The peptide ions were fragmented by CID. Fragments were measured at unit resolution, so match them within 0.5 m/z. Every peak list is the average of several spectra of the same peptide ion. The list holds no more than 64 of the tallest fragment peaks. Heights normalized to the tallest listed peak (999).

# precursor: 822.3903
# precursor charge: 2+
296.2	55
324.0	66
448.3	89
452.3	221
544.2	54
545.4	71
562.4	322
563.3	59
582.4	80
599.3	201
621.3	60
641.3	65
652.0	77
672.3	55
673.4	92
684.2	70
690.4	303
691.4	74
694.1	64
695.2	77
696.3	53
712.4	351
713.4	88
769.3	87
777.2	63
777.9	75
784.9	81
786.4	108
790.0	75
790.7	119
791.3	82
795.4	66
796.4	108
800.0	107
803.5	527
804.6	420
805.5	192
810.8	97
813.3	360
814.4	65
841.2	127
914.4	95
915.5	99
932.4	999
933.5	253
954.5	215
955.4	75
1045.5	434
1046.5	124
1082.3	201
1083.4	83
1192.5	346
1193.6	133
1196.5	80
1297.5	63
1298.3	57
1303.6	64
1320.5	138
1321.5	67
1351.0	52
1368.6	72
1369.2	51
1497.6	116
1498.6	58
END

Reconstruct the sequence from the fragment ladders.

The precursor is at m/z 822.3903, its charge is 2+, and its neutral mass is 1642.766 Da.

We read the y series from the C-terminus, starting from water plus a proton (19.018):
y? 448.3: +429.3 = unidentified residues
y? 562.4: +114.1 = N
y? 690.4: +128.0 = K/Q
y? 803.5: +113.1 = L/I
y? 932.4: +128.9 = E
y? 1045.5: +113.1 = L/I
y? 1192.5: +147.0 = F
y? 1320.5: +128.0 = K/Q
What is left from the last y ion to MH+: 323.3 = maybe H + W; order not shown

b series, N-terminal residue first, counted from a proton (1.007):
b2 324.0: +323.0 = maybe H + W; order not shown
b3 452.3: +128.3 = K/Q
b4 599.3: +147.0 = F
b5 712.4: +113.1 = L/I
b6 841.2: +128.8 = E
b7 954.5: +113.3 = L/I
b8 1082.3: +127.8 = K/Q
b9 1196.5: +114.2 = N
b10 1297.5: +101.0 = T
b11 1368.6: +71.1 = A
b12 1497.6: +129.0 = E
Whole peptide (MH+, less water) minus the last b ion: 128.2 = K/Q

Partial sequence: <323.0>(K/Q)FLEL(K/Q)NTAE(K/Q). Any L could be I.

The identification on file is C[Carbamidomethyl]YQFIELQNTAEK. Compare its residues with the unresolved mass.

Gap 323.0 -> C[Carbamidomethyl]Y (323.094)
Whole peptide: calculated 1642.766 Da, measured 1642.766.

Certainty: firm
Assigned peaks: 448.3 is y4, 562.4 is y5, 690.4 is y6, 803.5 is y7, 932.4 is y8, 1045.5 is y9, 1192.5 is y10, 1320.5 is y11, 324.0 is b2, 452.3 is b3, 599.3 is b4, 712.4 is b5, 841.2 is b6, 954.5 is b7, 1082.3 is b8, 1196.5 is b9, 1297.5 is b10, 1368.6 is b11, 1497.6 is b12, 544.2 is y5-H2O, 545.4 is y5-NH3, 672.3 is y6-H2O, 673.4 is y6-NH3, 786.4 is y7-NH3, 914.4 is y8-H2O, 915.5 is y8-NH3, 1303.6 is y11-NH3, 652.0 is y11-H2O 2+, 582.4 is b4-NH3, 695.2 is b5-NH3, 296.2 is a2, 684.2 is a5, 813.3 is precursor-H2O 2+, 563.3 is y5 13C, 691.4 is y6 13C, 713.4 is b5 13C, 933.5 is y8 13C, 955.4 is b7 13C, 1046.5 is y9 13C, 1083.4 is b8 13C, 1193.6 is y10 13C, 1298.3 is b10 13C, 1321.5 is y11 13C, 1498.6 is b12 13C